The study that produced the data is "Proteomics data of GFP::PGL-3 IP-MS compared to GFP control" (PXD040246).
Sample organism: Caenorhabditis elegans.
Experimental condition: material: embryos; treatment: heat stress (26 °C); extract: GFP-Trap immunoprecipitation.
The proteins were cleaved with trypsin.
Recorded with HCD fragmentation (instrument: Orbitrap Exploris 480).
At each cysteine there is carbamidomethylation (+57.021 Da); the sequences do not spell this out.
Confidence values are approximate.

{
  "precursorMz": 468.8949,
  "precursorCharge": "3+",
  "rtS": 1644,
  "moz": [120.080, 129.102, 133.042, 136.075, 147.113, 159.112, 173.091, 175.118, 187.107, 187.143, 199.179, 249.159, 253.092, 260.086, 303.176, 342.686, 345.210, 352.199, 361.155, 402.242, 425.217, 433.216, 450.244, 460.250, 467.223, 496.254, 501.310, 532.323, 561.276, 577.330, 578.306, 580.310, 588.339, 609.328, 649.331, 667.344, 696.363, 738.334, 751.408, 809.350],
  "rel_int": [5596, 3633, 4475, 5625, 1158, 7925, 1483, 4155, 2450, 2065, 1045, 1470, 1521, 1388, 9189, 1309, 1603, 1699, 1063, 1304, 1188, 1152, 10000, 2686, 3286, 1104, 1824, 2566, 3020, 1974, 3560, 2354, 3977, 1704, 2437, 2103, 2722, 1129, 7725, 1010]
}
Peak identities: y1 (175.118); y3 (303.176); y4 (450.244); y5 (578.306); y6 (738.334); b3 (352.199); b4 (467.223); b5 (580.310); b6 (667.344); y4-NH3 (433.216); y5-NH3 (561.276); y6-NH3^2 (361.155); b6-H2O (649.331); b7-H2O (809.350); a2 (187.143); HD internal (253.092); immonium F (120.080); immonium C(cam) (133.042)
Top candidate: TIHDLSCQFGAR - 0.99
PTMs: only the fixed ones
Backbone bonds with an ion: 8 of 11
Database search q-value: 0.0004
Organism: Caenorhabditis elegans
Order not shown by the fragments: T1-H3, G10-A11